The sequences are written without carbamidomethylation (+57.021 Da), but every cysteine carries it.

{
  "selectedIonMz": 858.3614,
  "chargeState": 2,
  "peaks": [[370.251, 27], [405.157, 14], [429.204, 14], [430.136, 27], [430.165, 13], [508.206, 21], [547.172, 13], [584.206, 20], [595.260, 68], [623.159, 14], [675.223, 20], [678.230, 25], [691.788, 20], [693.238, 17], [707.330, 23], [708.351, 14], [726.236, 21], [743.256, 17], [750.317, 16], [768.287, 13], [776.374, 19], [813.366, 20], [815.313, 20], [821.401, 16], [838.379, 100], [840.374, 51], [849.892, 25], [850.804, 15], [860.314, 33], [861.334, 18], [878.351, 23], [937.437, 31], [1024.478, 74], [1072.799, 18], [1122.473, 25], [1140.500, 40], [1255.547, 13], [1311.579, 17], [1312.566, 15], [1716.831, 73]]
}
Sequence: ESTSGDDSVMIECSAK (prob. 90%)
Molecular formula: C66H110N18O31S2 | Calculated monoisotopic mass: 1714.7026 Da | Precursor mass error: +3.3 ppm | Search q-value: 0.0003 | Species: Mus musculus | Order not shown by the fragments: E1-S2, T3-S4, G5-D7, E12-K16
What each peak is:
  405.157 b4
  707.330 y6
  750.317 y14 2+
  838.379 y7
  860.314 b9-H2O
  878.351 b9
  937.437 y8
  1024.478 y9
  1122.473 b11
  1311.579 y12

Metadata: Organism(s): Mus musculus. Sample conditions: material: sperm from caudal epididymis; time: 8 weeks old; multiplexed genotypes: Tmem232 knockout and wild type. The proteins underwent trypsin digestion. Data acquired on timsTOF Pro. Fragment m/z values are singly charged equivalents where a charge could be assigned, and as recorded otherwise.